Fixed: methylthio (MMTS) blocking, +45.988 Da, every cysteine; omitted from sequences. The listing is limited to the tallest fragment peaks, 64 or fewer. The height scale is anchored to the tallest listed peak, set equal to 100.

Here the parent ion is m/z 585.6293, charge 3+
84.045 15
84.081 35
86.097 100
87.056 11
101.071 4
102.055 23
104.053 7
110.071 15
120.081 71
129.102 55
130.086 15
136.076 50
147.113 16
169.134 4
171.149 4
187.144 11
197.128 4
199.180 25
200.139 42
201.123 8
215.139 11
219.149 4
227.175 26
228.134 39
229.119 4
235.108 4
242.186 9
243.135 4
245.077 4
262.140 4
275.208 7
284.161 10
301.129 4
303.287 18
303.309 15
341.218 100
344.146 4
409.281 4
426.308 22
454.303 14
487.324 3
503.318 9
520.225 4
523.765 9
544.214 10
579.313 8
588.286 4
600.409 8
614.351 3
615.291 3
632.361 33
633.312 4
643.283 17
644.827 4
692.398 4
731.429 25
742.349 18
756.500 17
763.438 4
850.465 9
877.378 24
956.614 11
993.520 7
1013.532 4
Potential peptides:
* KLCELEDFVEDLKK 99%
Modified residues: only the fixed ones
Molecular formula: C77H127N17O25S2
Error: +1.7 ppm
Backbone bonds with an ion: 10 of 13
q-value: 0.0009
Fragment matches:
* 84.045 = imm E-18
* 84.081 = imm K-17
* 86.097 = imm L/I
* 102.055 = imm E
* 120.081 = imm F
* 129.102 = y1-18
* 130.086 = y1-17
* 147.113 = y1
* 242.186 = b2
* 275.208 = y2
* 344.146 = internal-VED
* 503.318 = y4
* 520.225 = b4
* 614.351 = y5-18
* 632.361 = y5
* 633.312 = b5
* 731.429 = y6
* 877.378 = b7
* 993.520 = y8
Probably co-isolated: LTSLGVIGALVK (2+, m/z 585.88): b2 215.139, y5 487.324, y6 600.409, y8 756.500, y10 956.614

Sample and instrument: The sample was sourced from Mus musculus. Peptides were generated by digestion with trypsin. The spectra were recorded with HCD fragmentation.